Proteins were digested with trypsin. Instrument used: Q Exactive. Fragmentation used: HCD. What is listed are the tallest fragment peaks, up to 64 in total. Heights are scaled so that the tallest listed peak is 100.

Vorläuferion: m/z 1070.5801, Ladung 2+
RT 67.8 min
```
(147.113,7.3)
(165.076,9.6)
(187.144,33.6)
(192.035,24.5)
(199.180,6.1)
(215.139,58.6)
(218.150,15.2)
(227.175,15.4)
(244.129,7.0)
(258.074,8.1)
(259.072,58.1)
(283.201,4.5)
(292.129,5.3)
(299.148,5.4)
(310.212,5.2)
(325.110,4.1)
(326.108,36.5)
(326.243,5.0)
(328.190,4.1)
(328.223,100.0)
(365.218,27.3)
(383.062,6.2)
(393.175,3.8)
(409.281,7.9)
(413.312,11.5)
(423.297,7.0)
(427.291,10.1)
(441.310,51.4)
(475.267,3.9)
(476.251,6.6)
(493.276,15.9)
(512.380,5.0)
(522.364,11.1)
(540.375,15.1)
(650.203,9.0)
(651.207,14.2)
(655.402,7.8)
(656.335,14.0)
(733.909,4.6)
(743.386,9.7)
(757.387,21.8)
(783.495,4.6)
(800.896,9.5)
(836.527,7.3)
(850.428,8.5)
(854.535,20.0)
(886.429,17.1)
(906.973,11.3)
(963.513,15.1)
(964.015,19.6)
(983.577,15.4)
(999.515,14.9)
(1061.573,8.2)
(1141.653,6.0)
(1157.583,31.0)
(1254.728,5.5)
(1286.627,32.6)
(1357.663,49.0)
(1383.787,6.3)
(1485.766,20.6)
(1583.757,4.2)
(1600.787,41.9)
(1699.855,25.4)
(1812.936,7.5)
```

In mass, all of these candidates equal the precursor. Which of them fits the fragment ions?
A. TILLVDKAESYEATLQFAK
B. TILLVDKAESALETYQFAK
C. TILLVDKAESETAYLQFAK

(B)

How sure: 0.99
Labelled peaks:
147.113  y1 +K
218.150  y2 +A
365.218  y3 +F
493.276  y4 +Q
656.335  y5 +Y
757.387  y6 +T
886.429  y7 +E
999.515  y8 +L
1157.583  y10 +SA
1286.627  y11 +E
1357.663  y12 +A
1485.766  y13 +K
743.386  y13^2
1600.787  y14 +D
800.896  y14^2
1699.855  y15 +V
850.428  y15^2
1812.936  y16 +L
906.973  y16^2
963.513  y17^2 +L
215.139  b2 +TI
328.223  b3 +L
441.310  b4 +L
540.375  b5 +V
655.402  b6 +D
783.495  b7 +K
854.535  b8 +A
983.577  b9 +E
1141.653  b11 +SA
1254.728  b12 +L
475.267  y4-H2O
476.251  y4-NH3
1583.757  y14-NH3
310.212  b3-H2O
423.297  b4-H2O
522.364  b5-H2O
836.527  b8-H2O
733.909  b14-H2O^2
187.144  a2
413.312  a4
512.380  a5
1061.573  precursor-H2O^2
199.180  int(IL-CO)
227.175  int(IL)
244.129  int(DK)
292.129  int(YQ)
326.243  int(LLV)
393.175  int(TYQ)
964.015  y17^2+i